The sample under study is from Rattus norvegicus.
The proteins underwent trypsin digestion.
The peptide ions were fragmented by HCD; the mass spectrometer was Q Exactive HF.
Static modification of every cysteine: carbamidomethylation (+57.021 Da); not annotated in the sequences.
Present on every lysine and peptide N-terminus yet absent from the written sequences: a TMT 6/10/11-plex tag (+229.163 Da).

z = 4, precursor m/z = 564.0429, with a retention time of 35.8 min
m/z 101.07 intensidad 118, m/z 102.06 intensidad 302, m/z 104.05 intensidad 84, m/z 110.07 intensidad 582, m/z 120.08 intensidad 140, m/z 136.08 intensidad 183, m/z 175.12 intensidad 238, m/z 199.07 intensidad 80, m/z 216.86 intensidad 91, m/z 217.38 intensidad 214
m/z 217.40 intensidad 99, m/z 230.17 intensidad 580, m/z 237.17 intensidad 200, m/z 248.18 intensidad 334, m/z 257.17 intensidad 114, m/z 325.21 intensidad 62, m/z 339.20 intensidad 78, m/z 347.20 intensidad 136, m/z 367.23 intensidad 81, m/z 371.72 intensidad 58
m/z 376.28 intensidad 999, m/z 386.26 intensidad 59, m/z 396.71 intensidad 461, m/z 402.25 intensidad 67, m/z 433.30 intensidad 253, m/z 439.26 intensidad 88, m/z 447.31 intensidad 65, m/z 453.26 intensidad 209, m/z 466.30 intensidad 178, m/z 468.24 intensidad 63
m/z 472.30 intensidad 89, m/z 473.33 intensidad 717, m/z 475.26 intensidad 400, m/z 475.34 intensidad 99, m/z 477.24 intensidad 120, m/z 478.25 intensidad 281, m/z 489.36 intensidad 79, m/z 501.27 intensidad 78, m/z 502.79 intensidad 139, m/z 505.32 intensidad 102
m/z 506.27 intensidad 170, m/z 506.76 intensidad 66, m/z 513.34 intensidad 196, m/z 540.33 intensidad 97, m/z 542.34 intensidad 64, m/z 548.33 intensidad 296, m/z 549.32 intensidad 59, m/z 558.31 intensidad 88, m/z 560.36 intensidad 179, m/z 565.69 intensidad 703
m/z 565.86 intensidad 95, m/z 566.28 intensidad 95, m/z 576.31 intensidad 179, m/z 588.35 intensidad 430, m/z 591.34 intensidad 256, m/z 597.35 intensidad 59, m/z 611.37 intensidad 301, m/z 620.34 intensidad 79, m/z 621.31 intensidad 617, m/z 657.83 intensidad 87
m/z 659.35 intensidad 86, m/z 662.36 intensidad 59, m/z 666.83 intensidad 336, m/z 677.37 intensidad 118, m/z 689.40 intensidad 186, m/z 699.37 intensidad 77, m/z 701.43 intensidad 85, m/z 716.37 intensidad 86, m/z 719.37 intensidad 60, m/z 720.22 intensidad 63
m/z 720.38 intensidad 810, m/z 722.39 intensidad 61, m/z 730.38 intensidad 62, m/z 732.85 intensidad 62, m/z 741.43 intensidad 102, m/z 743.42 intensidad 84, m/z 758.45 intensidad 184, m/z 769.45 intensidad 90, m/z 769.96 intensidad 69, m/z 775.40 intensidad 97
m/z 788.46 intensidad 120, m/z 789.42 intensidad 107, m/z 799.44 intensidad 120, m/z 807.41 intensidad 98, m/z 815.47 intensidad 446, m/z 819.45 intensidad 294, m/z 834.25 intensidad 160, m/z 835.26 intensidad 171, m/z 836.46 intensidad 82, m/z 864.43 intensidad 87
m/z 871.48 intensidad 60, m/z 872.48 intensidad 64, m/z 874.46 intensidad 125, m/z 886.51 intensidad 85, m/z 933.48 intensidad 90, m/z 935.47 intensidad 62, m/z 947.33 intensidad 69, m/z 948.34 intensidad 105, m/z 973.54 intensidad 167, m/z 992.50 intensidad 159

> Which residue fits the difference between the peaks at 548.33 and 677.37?
Gap 129.04: glutamate (E), residue mass 129.04.

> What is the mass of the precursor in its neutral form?
A neutral mass of 2252.142 Da follows from (m/z − 1.00728) × 4.

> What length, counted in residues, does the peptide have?
Residue count: 16.

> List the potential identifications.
{"GQTCVVHYTGMLEDGK": 0.99}

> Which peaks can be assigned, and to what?
101.07,immonium Q
102.06,immonium E
104.05,immonium M
110.07,immonium H
136.08,immonium Y
230.17,tag ion
376.28,y1
433.30,y2
506.27,b7++
548.33,y3
657.83,b10-H2O++
659.35,y4-H2O
666.83,b10++
677.37,y4
775.40,b5
789.42,y12++
874.46,b6

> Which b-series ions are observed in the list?
b5, b6, b7 and b10.